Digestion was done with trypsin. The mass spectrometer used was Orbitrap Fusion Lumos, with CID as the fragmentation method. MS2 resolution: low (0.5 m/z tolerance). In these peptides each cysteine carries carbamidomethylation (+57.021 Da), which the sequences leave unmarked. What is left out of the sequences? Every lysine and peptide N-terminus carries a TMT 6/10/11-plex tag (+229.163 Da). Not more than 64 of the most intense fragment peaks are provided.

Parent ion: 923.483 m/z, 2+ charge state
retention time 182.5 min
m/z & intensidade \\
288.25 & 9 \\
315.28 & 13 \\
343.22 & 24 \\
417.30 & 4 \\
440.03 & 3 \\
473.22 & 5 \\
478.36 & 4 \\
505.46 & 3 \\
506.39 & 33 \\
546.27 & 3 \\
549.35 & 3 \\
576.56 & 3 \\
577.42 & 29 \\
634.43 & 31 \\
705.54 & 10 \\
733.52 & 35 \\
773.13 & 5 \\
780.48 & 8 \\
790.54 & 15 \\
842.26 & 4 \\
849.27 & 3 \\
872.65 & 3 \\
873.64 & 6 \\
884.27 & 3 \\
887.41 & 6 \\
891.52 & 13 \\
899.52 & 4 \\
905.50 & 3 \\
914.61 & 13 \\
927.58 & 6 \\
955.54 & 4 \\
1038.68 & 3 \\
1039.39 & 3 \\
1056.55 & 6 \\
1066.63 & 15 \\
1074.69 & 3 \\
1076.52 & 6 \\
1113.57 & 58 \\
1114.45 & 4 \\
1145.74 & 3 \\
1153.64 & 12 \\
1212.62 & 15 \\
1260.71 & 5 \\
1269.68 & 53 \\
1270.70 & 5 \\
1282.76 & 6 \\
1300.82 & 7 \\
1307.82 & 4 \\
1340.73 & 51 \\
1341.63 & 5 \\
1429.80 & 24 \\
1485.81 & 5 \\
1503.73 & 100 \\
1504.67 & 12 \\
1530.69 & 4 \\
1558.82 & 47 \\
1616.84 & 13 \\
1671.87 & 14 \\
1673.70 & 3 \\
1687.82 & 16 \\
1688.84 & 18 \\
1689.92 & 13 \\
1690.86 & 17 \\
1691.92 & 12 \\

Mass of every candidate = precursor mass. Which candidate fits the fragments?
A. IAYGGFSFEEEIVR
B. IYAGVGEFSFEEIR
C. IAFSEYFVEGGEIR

Answer: B
How many b and y ions does each candidate match? 7 for A, 23 for B and 7 for C.

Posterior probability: 99%
Labelled peaks: 288.25 = y2, 417.30 = y3, 546.27 = y4, 780.48 = y6, 927.58 = y7, 1056.55 = y8, 1113.57 = y9, 1212.62 = y10, 1269.68 = y11, 1340.73 = y12, 1503.73 = y13, 343.22 = b1, 506.39 = b2, 577.42 = b3, 634.43 = b4, 733.52 = b5, 790.54 = b6, 1066.63 = b8, 1153.64 = b9, 1300.82 = b10, 1429.80 = b11, 1558.82 = b12, 1671.87 = b13, 1485.81 = y13-H2O, 1282.76 = b10-H2O, 315.28 = a1, 478.36 = a2, 549.35 = a3, 705.54 = a5, 891.52 = a7, 914.61 = parent-H2O^2+, 1114.45 = y9 isotope, 1270.70 = y11 isotope, 1341.63 = y12 isotope, 1504.67 = y13 isotope